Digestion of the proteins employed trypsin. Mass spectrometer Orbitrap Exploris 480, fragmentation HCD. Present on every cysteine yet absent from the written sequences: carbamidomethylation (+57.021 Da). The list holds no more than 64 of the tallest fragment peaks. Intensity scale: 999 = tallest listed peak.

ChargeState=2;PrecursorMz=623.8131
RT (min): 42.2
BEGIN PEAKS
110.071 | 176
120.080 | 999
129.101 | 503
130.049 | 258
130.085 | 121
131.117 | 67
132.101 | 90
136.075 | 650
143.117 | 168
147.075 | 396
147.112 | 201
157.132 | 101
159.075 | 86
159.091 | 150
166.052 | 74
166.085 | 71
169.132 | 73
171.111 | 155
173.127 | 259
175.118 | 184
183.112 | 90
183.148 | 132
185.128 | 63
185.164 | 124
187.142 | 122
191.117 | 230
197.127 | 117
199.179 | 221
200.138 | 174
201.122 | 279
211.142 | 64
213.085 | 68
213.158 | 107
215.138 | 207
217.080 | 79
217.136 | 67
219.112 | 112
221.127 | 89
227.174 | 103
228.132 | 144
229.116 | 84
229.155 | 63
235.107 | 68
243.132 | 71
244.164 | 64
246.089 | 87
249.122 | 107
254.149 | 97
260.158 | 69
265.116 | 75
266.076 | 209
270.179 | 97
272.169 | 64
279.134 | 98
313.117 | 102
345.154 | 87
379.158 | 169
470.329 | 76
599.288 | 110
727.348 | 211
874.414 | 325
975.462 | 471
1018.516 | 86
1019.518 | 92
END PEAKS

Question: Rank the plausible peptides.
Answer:
#1 ASITFQNYFR, 0.99

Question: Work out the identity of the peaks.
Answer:
120.080  imm F
136.075  imm Y
159.075  b2+
175.118  y1+
244.164  a3+
254.149  b3-H2O+
599.288  y4+
727.348  y5+
874.414  y6+
975.462  y7+

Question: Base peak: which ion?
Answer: m/z 120.080 is identified as imm F, representing the immonium ion of phenylalanine.

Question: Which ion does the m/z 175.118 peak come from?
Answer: Identity of m/z 175.118: y1+ - the last residue (R), charge 1+.

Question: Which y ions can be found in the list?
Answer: y1, y4, y5, y6 and y7.